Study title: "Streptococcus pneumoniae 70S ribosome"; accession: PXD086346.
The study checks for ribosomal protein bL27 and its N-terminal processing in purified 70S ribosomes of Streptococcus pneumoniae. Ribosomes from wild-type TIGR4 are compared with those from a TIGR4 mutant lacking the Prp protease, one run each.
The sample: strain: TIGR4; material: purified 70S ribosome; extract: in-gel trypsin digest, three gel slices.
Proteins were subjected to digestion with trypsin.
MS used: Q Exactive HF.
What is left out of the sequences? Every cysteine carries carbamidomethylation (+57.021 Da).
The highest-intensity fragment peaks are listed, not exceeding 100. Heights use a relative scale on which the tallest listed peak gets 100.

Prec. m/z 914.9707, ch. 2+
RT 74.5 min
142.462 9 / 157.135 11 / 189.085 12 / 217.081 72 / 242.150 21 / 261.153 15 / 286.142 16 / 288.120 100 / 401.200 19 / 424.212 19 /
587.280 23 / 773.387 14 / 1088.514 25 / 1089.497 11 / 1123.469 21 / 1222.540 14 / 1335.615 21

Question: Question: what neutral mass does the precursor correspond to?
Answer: 1827.927 Da, calculated as (m/z − 1.00728) × 2.

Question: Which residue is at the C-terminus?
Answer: K, lysine.

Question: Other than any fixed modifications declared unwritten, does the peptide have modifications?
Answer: No modification to report.

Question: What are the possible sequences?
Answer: TDAILQVSDLSVYYNK 0.99

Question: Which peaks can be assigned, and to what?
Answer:
a2 189.085
b2 217.081
int. LQ 242.150
y2 261.153
b3 288.120
b4 401.200
y3 424.212
y4 587.280
y6 773.387
y9 1088.514

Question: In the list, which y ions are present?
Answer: y2, y3, y4, y6 and y9.